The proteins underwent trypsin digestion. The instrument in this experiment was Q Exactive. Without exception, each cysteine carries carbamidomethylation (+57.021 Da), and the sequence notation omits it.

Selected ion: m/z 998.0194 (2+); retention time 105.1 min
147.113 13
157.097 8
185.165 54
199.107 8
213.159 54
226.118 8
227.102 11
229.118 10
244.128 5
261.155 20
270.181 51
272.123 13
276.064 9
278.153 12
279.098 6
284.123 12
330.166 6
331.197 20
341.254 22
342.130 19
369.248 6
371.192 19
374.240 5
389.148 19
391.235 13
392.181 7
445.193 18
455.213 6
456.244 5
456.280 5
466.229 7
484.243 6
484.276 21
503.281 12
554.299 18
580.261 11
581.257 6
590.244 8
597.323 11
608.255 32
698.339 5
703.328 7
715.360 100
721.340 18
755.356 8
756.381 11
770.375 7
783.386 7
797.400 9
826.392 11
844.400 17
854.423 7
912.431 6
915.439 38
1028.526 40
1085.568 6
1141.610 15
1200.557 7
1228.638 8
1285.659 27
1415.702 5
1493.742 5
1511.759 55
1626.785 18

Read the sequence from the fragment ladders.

The precursor ion at m/z 998.0194 carries charge 2+, so its neutral mass is 1994.024 Da.

y series, reading in from the C-terminus, initial value water plus a proton (19.018):
y1 147.113: +128.095 = K
y2 261.155: +114.042 = N
y3 374.240: +113.085 = L/I
y4 503.281: +129.041 = E
y6 715.360: +212.079 = a gap consistent with D + P
y7 844.400: +129.040 = E
y8 915.439: +71.039 = A
y9 1028.526: +113.087 = L/I
y10 1141.610: +113.084 = L/I
y11 1228.638: +87.028 = S
y12 1285.659: +57.021 = G
y14 1511.759: +226.100 = a gap consistent with E + P
y15 1626.785: +115.026 = D
What is left from the last y ion to MH+: 368.25 = an open gap

b series | from N-terminus | start H+ (1.007):
b2 213.159: +212.152 = a gap consistent with L/I + V
b3 270.181: +57.022 = G
b4 369.248: +99.067 = V
b5 484.276: +115.028 = D
b(n) 854.423: +370.147 = an open gap

Together the steps give {212.152}GVD{226.100}GSLLAE{212.079}ELNK, with each open stretch written as its mass. Each L may be isoleucine.

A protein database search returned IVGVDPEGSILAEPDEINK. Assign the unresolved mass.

IV weighs 212.152, for the gap of 212.152.
PE weighs 226.095, for the gap of 226.100.
PD weighs 212.080, for the gap of 212.079.
Its calculated mass is 1994.021 Da, and the precursor gives 1994.024.

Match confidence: 99%
Identified fragments: 715.360 [y6]; 1511.759 [y14]; 185.165 [a2]; 213.159 [b2]; 270.181 [b3]; 1028.526 [y9]; 915.439 [y8]; 1285.659 [y12]; 341.254 [a4]; 484.276 [b5]; 261.155 [y2]; 342.130 [internal DPE]; 371.192 [internal VGVD]; 1626.785 [y15]; 844.400 [y7]; 1141.610 [y10]; 147.113 [y1]; 272.123 [internal GVD]; 503.281 [y4]; 284.123 [internal PEG]; 227.102 [internal PE]; 597.323 [internal PEGSIL]; 756.381 [y14²⁺]; 826.392 [y7-H2O]; 1228.638 [y11]; 199.107 [internal PE-CO]; 157.097 [internal VG]; 854.423 [b9]; 484.243 [internal PEGSI]; 369.248 [b4]; 455.213 [internal PDEI]; 456.280 [a5]; 698.339 [y6-NH3]; 244.128 [y2-NH3]; 1493.742 [y14-H2O]; 374.240 [y3]